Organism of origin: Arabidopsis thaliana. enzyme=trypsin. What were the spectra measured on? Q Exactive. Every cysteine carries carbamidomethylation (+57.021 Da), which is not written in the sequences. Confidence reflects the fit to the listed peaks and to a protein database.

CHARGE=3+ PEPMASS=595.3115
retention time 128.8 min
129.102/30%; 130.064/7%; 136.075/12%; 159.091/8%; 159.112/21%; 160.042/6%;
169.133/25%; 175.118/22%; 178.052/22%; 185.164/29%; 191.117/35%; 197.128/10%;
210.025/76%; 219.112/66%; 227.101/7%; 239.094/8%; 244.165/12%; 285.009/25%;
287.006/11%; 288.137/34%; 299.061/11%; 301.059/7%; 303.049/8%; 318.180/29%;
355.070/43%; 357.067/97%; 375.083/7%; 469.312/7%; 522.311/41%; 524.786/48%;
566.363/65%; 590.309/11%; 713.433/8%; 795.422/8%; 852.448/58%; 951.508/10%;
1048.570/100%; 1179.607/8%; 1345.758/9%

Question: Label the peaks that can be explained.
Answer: y9 = 1048.570, b2 = 219.112, y7 = 852.448, y9++ = 524.786, y4 = 522.311, a2 = 191.117, int VMG = 288.137, b3 = 318.180, int PV-CO = 169.133, y1 = 175.118, y10++ = 590.309, y8 = 951.508, int PV = 197.128, y10 = 1179.607, y6 = 795.422

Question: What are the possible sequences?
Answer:
* FAVMGVMPVGCLPIHR, 99%

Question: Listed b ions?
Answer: b2 and b3.

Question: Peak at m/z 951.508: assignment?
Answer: m/z: 951.508 | Ion: y8 | Description: the last 8 residues (VGCLPIHR), charge 1+

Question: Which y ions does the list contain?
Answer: y1, y4, y6, y7, y8, y9 and y10.

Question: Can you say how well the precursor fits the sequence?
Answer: Calc. m/z 595.3105, error +1.7 ppm.